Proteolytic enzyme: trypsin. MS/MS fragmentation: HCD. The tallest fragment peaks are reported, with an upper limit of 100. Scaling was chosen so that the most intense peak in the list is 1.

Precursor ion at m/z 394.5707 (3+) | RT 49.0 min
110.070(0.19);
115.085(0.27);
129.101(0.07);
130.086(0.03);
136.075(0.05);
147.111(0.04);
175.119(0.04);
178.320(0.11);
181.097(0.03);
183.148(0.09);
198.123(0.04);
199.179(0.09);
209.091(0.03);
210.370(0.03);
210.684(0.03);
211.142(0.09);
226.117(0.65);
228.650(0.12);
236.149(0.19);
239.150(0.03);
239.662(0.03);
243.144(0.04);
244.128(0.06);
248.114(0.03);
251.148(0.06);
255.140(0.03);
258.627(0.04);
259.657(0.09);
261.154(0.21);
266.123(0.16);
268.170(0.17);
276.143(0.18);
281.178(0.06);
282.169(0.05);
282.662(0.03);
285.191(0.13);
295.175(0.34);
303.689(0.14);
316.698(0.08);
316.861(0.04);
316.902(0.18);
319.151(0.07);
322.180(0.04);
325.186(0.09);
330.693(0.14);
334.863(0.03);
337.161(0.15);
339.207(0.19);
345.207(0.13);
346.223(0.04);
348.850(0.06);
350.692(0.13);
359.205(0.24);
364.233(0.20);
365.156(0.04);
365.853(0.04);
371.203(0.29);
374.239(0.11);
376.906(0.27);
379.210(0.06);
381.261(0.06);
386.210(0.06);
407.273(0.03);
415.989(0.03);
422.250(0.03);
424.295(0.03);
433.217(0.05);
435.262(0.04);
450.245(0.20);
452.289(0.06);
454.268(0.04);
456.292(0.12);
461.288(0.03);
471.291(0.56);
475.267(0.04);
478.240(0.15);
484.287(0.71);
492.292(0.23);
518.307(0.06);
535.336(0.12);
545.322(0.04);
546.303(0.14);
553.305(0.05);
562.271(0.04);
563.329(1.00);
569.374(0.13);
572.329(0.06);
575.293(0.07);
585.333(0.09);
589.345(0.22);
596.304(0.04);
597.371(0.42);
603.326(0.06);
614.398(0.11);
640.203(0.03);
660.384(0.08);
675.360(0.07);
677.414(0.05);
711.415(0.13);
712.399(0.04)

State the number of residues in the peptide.
Residue count: 10.

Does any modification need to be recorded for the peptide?
No, nothing to report.

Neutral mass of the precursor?
1180.690 Da, obtained as 3 × (m/z − 1.00728).

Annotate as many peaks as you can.
* 147.111 = y1 +K
* 261.154 = y2 +N
* 374.239 = y3 +L
* 471.291 = y4 +P
* 236.149 = y4²⁺
* 585.333 = y5 +N
* 371.203 = b3 +VRD
* 484.287 = b4 +L
* 597.371 = b5 +L
* 711.415 = b6 +N
* 518.307 = b9²⁺ +PLN
* 129.101 = y1-H2O
* 130.086 = y1-NH3
* 243.144 = y2-H2O
* 244.128 = y2-NH3
* 454.268 = y4-NH3
* 239.150 = b2-NH3
* 456.292 = a4
* 569.374 = a5
* 325.186 = int. LNP

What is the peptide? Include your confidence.
1) VRDLLNPLNK 99%

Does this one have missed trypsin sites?
Yes; the enzyme missed 1, after R2.